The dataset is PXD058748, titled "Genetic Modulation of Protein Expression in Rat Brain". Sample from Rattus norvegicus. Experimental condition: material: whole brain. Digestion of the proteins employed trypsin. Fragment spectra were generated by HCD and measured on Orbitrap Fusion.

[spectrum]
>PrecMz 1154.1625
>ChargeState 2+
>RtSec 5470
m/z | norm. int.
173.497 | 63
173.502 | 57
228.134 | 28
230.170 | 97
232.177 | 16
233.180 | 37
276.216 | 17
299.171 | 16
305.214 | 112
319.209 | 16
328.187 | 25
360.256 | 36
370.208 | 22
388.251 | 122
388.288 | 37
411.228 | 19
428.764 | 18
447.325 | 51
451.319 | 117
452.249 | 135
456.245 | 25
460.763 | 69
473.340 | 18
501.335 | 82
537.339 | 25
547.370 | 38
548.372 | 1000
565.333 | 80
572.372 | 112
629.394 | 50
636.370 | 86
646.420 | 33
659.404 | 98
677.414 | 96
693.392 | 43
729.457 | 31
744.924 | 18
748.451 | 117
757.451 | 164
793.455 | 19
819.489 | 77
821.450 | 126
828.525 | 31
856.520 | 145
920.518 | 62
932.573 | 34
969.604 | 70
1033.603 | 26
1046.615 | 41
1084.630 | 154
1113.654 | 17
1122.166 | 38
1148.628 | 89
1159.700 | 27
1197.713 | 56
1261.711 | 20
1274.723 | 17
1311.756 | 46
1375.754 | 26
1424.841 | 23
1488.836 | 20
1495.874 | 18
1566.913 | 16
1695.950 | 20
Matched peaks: 228.13 is internal QV | 299.17 is internal NLA | 305.21 is whole tag | 328.19 is internal VLD | 370.21 is internal IAGQ | 451.32 is y1 | 452.25 is b1 | 456.25 is internal QVLD | 501.34 is b2-64 | 537.34 is a2 | 548.37 is y2 | 565.33 is b2 | 572.37 is b3-64 | 629.39 is b4-64 | 636.37 is b3 | 659.40 is y3-18 | 677.41 is y3 | 693.39 is b4 | 748.45 is y4 | 757.45 is b5-64 | 793.46 is a5 | 819.49 is y5 | 821.45 is b5 | 856.52 is b6-64 | 920.52 is b6 | 932.57 is y6 | 969.60 is b7-64 | 1033.60 is b7 | 1046.62 is y7 | 1084.63 is b8-64 | 1122.17 is precursor-64^2 | 1148.63 is b8 | 1159.70 is y8 | 1197.71 is b9-64 | 1261.71 is b9 | 1274.72 is y9 | 1311.76 is b10-64 | 1375.75 is b10 | 1424.84 is b11-64 | 1488.84 is b11 | 1495.87 is b12-64 | 1566.91 is b13-64 | 1695.95 is b14-64
Call: (+304.21)-M(+15.99)IAGQVLDINLAAEPK(+304.21)
Confidence: 99%
Formula: C90[13C]14H177N21[15N]4O30S; Calculated mass: 2306.3165 Da; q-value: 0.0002; Taxon: Rattus norvegicus; Observed mass: 2306.310 Da; Stretches of unproven order: none